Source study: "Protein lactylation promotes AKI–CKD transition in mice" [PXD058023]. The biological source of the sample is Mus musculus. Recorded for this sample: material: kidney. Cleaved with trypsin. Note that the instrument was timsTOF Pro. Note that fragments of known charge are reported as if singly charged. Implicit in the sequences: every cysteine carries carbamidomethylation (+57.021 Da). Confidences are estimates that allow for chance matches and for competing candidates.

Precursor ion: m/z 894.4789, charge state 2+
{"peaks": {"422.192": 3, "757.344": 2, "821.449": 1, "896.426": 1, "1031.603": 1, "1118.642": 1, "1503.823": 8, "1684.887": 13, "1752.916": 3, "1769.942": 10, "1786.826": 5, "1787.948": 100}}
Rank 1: FHHTFSPEIAK[+86.0368]FLK
Match probability: 35%
Could also be: none found
Peak assignments:
b3+	422.192
b6+	757.344
y8+	1031.603
y9+	1118.642
y12+	1503.823
p+	1787.948